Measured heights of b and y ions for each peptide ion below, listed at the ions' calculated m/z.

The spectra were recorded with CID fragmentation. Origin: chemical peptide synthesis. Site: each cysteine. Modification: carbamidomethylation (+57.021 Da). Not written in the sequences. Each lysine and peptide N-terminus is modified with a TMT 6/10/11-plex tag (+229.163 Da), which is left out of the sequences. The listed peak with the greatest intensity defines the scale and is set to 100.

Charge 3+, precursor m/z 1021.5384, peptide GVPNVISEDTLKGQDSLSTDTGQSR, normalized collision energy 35
- 386.260 | 24 (b2)
- 447.231 | 3 (y4)
- 548.279 | 74 (y5)
- 597.356 | 5 (b4)
- 663.306 | 5 (y6)
- 696.424 | 11 (b5)
- 764.353 | 3 (y7)
- 809.508 | 13 (b6)
- 851.385 | 11 (y8)
- 854.937 | 13 (y14^2+)
- 856.503 | 26 (b12^2+)
- 885.014 | 8 (b13^2+)
- 896.540 | 5 (b7)
- 911.479 | 5 (y15^2+)
- 949.043 | 13 (b14^2+)
- 962.003 | 71 (y16^2+)
- 964.469 | 8 (y9)
- 1006.557 | 66 (b15^2+)
- 1050.073 | 5 (b16^2+)
- 1051.501 | 61 (y10)
- 1084.037 | 3 (y18^2+)
- 1106.615 | 13 (b17^2+)
- 1127.553 | 11 (y19^2+)
- 1140.610 | 34 (b9)
- 1166.528 | 5 (y11)
- 1184.095 | 11 (y20^2+)
- 1200.655 | 5 (b19^2+)
- 1233.630 | 5 (y21^2+)
- 1241.657 | 5 (b10)
- 1258.168 | 100 (b20^2+)
- 1290.651 | 3 (y22^2+)
- 1294.587 | 3 (y12)
- 1308.692 | 8 (b21^2+)
- 1339.177 | 89 (y23^2+)
- 1351.608 | 18 (y13)
- 1354.742 | 5 (b11)
- 1388.712 | 3 (y24^2+)
- 1401.232 | 5 (b23^2+)
- 1444.748 | 11 (b24^2+)
- 1708.866 | 3 (y14)

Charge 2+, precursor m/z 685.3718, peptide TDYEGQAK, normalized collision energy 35
- 331.218 | 13 (b1)
- 376.276 | 21 (y1)
- 446.245 | 95 (b2)
- 447.313 | 29 (y2)
- 575.371 | 7 (y3)
- 609.308 | 17 (b3)
- 632.393 | 57 (y4)
- 738.351 | 41 (b4)
- 761.435 | 18 (y5)
- 795.372 | 7 (b5)
- 923.431 | 28 (b6)
- 924.499 | 100 (y6)
- 994.468 | 15 (b7)
- 1039.526 | 20 (y7)

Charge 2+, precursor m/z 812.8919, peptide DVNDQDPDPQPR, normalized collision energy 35
- 272.172 | 5 (y2)
- 345.197 | 5 (b1)
- 444.266 | 3 (b2)
- 497.283 | 100 (y4)
- 558.308 | 3 (b3)
- 640.797 | 2 (y11^2+)
- 673.335 | 34 (b4)
- 709.363 | 38 (y6)
- 801.394 | 1 (b5)
- 916.421 | 89 (b6)
- 952.448 | 8 (y8)
- 1067.475 | 1 (y9)
- 1128.501 | 92 (b8)
- 1280.587 | 2 (y11)

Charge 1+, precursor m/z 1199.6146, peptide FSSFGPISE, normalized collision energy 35
- 377.239 | 10 (b1)
- 445.229 | 4 (y4)
- 464.271 | 18 (b2)
- 502.251 | 3 (y5)
- 551.303 | 32 (b3)
- 649.319 | 3 (y6)
- 698.371 | 57 (b4)
- 736.351 | 3 (y7)
- 755.393 | 85 (b5)
- 823.383 | 2 (y8)
- 852.445 | 16 (b6)
- 965.529 | 89 (b7)
- 1052.561 | 100 (b8)

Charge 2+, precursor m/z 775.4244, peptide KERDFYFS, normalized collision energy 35
- 416.182 | 12 (y3)
- 494.303 | 44 (b4^2+)
- 563.250 | 1 (y4)
- 567.837 | 10 (b5^2+)
- 587.428 | 10 (b1)
- 649.369 | 31 (b6^2+)
- 716.471 | 16 (b2)
- 722.903 | 100 (b7^2+)
- 834.378 | 16 (y6)
- 872.572 | 1 (b3)
- 963.421 | 6 (y7)
- 987.599 | 3 (b4)
- 1134.667 | 2 (b5)
- 1297.730 | 3 (b6)

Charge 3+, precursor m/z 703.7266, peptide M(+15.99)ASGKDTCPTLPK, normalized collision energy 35
- 293.710 | 1 (y3^2+)
- 376.276 | 10 (y1)
- 377.206 | 7 (b1)
- 392.760 | 2 (y5^2+)
- 448.243 | 6 (b2)
- 472.775 | 4 (y6^2+)
- 473.328 | 94 (y2)
- 475.281 | 7 (b5^2+)
- 523.299 | 3 (y7^2+)
- 532.794 | 100 (b6^2+)
- 535.275 | 1 (b3)
- 583.318 | 16 (b7^2+)
- 586.413 | 16 (y3)
- 663.333 | 69 (b8^2+)
- 687.460 | 17 (y4)
- 759.442 | 1 (y9^2+)
- 762.384 | 18 (b10^2+)
- 784.513 | 48 (y5)
- 787.952 | 24 (y10^2+)
- 818.926 | 54 (b11^2+)
- 831.468 | 8 (y11^2+)
- 867.452 | 18 (b12^2+)
- 944.544 | 35 (y6)
- 1045.591 | 48 (y7)
- 1064.581 | 3 (b6)
- 1160.618 | 2 (y8)
- 1325.659 | 2 (b8)
- 1636.844 | 1 (b11)

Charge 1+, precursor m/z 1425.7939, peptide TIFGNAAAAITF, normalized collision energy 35
- 444.302 | 3 (b2)
- 591.370 | 7 (b3)
- 648.392 | 4 (b4)
- 762.435 | 22 (b5)
- 833.472 | 30 (b6)
- 904.509 | 46 (b7)
- 975.546 | 62 (b8)
- 1046.583 | 97 (b9)
- 1159.667 | 100 (b10)
- 1260.715 | 42 (b11)

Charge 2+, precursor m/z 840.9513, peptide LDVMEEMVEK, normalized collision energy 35
- 343.254 | 12 (b1)
- 376.276 | 90 (y1)
- 458.281 | 100 (b2)
- 497.260 | 1 (y6^2+)
- 505.318 | 26 (y2)
- 557.350 | 30 (b3)
- 562.780 | 4 (y7^2+)
- 604.387 | 29 (y3)
- 612.314 | 1 (y8^2+)
- 669.828 | 6 (y9^2+)
- 688.390 | 29 (b4)
- 735.427 | 45 (y4)
- 817.433 | 54 (b5)
- 864.470 | 32 (y5)
- 946.475 | 49 (b6)
- 993.512 | 47 (y6)
- 1077.516 | 30 (b7)
- 1124.553 | 52 (y7)
- 1176.584 | 28 (b8)
- 1223.621 | 57 (y8)
- 1305.627 | 43 (b9)
- 1338.648 | 31 (y9)

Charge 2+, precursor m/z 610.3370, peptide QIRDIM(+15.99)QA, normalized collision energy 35
- 218.114 | 10 (y2)
- 358.229 | 23 (b1)
- 365.149 | 7 (y3)
- 371.724 | 100 (b4^2+)
- 375.184 | 1 (y6^2+)
- 428.266 | 13 (b5^2+)
- 471.313 | 31 (b2)
- 478.233 | 26 (y4)
- 501.784 | 36 (b6^2+)
- 565.813 | 44 (b7^2+)
- 593.260 | 32 (y5)
- 627.414 | 7 (b3)
- 742.441 | 73 (b4)
- 749.361 | 9 (y6)
- 855.525 | 13 (b5)
- 862.445 | 17 (y7)
- 1002.560 | 14 (b6)